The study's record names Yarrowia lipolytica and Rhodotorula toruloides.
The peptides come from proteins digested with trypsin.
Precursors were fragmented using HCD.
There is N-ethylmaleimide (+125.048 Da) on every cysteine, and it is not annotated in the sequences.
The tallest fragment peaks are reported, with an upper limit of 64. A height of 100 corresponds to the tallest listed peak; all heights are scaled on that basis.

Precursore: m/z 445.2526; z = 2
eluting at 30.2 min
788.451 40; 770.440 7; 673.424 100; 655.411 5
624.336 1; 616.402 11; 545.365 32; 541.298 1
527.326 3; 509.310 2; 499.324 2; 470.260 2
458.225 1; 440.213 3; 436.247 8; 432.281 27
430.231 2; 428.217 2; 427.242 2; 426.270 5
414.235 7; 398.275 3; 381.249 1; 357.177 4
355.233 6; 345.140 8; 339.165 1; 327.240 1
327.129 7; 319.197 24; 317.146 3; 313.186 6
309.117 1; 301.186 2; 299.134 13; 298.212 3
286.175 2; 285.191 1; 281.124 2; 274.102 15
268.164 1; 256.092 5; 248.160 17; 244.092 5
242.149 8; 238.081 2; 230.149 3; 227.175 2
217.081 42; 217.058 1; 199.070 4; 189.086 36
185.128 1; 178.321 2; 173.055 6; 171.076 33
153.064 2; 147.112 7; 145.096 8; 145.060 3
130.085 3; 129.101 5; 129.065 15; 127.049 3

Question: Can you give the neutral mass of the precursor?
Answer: 888.491 Da, from (m/z − 1.00728) × 2.

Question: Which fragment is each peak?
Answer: y1+ +K = 147.112; y2+ +T = 248.160; y3+ +A = 319.197; y4+ +L = 432.281; y5+ +I = 545.365; y6+ +A = 616.402; y7+ +G = 673.424; y8+ +D = 788.451; b2+ +TD = 217.081; b3+ +G = 274.102; b4+ +A = 345.140; b5+ +I = 458.225; y1-H2O+ = 129.101; y1-NH3+ = 130.085; y2-H2O+ = 230.149; y3-H2O+ = 301.186; y7-H2O+ = 655.411; y8-H2O+ = 770.440; b2-H2O+ = 199.070; b3-H2O+ = 256.092; b4-H2O+ = 327.129; b5-H2O+ = 440.213; b7-H2O+ = 624.336; a2+ = 189.086; a4+ = 317.146; a5+ = 430.231; p-H2O++ = 436.247; internal GA = 129.065; internal DG-CO = 145.060; internal DG = 173.055; internal AI = 185.128; internal IL = 227.175; internal GAI = 242.149; internal DGA = 244.092; internal LAT-H2O = 268.164; internal LAT = 286.175; internal AIL = 298.212; internal GAIL = 355.233; internal DGAI = 357.177

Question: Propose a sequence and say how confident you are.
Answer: TDGAILATK 0.99

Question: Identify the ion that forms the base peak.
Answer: What appears at m/z 673.424 is y7+, namely the last 7 residues (GAILATK), charge 1+.

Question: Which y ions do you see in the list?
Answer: y1, y2, y3, y4, y5, y6, y7 and y8.

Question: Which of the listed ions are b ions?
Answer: b2, b3, b4 and b5.

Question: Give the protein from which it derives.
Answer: Cytokine-induced anti-apoptosis inhibitor 1, Fe-S biogenesis-domain containing protein (AAT19DRAFT_12287, A0A2T0AFS9, Rhodotorula toruloides), residues 141 to 149 (not unique: other genes encoding it, 3).